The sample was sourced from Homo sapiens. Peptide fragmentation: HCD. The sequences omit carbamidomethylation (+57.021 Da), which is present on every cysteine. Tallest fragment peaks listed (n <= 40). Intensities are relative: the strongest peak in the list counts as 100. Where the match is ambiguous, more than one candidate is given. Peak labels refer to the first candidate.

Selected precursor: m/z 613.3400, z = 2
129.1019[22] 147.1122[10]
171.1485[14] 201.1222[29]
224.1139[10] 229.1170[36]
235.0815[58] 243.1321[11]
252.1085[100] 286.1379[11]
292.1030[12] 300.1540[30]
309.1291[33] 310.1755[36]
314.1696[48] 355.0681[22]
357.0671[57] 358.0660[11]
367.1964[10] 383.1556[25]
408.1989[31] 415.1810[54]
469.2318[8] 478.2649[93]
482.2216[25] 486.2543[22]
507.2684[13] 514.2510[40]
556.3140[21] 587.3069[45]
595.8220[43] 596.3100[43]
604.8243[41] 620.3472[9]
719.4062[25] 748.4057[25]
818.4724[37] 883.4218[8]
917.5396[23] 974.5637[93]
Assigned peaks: 147.11 y1, 310.18 y2, 478.26 y4, 719.41 y6, 818.47 y7, 917.54 y8, 974.56 y9, 556.31 y10 2+, 252.11 b2, 309.13 b3, 408.20 b4, 507.27 b5, 620.35 b6, 748.41 b7, 129.10 y1-H2O, 235.08 b2-NH3, 292.10 b3-NH3, 224.11 a2, 604.82 parent-NH3 2+
Sequences that fit:
- NHGVVIQPAYK [0.90]
Mods: none
Chemical formula: C56H88N16O15
Precursor mass error: +3.2 ppm
Matched intensity: 54%
Species: Homo sapiens